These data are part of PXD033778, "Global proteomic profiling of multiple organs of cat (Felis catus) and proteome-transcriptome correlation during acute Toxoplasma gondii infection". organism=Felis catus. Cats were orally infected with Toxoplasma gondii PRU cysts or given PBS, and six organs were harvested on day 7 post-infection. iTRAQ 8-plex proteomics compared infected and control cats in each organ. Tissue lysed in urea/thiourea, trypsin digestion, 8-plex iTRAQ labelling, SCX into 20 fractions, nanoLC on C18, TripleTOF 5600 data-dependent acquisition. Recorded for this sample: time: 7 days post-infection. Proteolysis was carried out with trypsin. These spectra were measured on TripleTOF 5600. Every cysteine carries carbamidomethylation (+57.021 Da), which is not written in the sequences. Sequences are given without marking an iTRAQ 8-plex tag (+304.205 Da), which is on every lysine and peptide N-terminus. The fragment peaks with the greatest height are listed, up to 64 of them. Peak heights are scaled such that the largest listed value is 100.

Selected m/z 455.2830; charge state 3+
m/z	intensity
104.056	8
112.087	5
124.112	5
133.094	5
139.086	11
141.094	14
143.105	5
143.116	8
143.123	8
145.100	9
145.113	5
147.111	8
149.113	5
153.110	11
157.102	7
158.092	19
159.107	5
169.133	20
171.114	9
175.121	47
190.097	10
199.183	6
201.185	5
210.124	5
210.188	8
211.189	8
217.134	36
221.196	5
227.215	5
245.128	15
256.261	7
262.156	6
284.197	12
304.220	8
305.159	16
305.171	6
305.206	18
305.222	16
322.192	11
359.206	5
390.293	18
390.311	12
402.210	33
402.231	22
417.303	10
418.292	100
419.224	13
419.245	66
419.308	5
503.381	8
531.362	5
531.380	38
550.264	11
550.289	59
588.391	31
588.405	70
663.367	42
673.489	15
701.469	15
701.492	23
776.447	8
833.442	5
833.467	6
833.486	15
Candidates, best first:
1. LLGLLMPFR - 99%
Mods: only the fixed ones
Formula: C58[13C]7H110N15[15N]O13S
Precursor neutral mass: 1362.827 Da
Order not fixed by the main ion series: none
Ion assignments:
104.056	8	immonium M
112.087	5	immonium R-NH3
124.112	5	?
133.094	5	?
139.086	11	?
141.094	14	?
143.105	5	?
143.116	8	?
143.123	8	?
145.100	9	?
145.113	5	?
147.111	8	?
149.113	5	?
153.110	11	?
157.102	7	?
158.092	19	y1-NH3
159.107	5	?
169.133	20	?
171.114	9	LG internal
175.121	47	y1
190.097	10	?
199.183	6	?
201.185	5	?
210.124	5	y3^2
210.188	8	?
211.189	8	?
217.134	36	PF-CO internal
221.196	5	?
227.215	5	?
245.128	15	PF internal
256.261	7	?
262.156	6	?
284.197	12	LGL internal
304.220	8	?
305.159	16	y2-NH3
305.171	6	?
305.206	18	?
305.222	16	?
322.192	11	y2
359.206	5	?
390.293	18	?
390.311	12	?
402.210	33	y3-NH3
402.231	22	?
417.303	10	?
418.292	100	b1
419.224	13	?
419.245	66	y3
419.308	5	?
503.381	8	a2
531.362	5	?
531.380	38	b2
550.264	11	?
550.289	59	y4
588.391	31	?
588.405	70	b3
663.367	42	y5
673.489	15	?
701.469	15	?
701.492	23	b4
776.447	8	y6
833.442	5	?
833.467	6	y7
833.486	15	?